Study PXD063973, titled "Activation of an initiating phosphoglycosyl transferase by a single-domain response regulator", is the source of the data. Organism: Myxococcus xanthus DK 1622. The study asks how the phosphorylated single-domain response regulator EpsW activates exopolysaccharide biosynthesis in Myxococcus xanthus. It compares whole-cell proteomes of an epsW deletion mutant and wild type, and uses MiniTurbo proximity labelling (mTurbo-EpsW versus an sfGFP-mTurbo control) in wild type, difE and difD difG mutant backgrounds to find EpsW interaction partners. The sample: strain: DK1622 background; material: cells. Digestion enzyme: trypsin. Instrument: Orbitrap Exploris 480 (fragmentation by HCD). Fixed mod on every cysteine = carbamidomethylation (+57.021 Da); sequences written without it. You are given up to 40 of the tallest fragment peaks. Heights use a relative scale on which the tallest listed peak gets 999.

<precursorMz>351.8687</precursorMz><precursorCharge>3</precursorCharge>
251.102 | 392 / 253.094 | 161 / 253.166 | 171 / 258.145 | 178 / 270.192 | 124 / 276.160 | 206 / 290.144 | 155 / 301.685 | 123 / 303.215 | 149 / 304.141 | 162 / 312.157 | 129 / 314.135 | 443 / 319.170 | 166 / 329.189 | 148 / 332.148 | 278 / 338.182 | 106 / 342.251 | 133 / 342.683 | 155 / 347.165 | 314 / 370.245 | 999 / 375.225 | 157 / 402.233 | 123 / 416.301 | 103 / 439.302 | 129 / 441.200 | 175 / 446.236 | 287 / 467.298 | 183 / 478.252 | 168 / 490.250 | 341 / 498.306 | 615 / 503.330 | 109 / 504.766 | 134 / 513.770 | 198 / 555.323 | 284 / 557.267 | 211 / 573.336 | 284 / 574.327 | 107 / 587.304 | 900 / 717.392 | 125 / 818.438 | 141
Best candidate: KAGLPPDVEK
Estimated confidence: 99%
Error: -2.2 ppm; Explained intensity: 39%; Residues whose order the peaks leave open: K1-L4, E9-K10
Fragment ions: 276.160 is y2 | 375.225 is y3 | 490.250 is y4 | 587.304 is y5 | 342.683 is y6^2 | 370.245 is b4 | 467.298 is b5 | 258.145 is y2-H2O | 342.251 is a4 | 439.302 is a5 | 312.157 is PDV internal | 441.200 is PDVE internal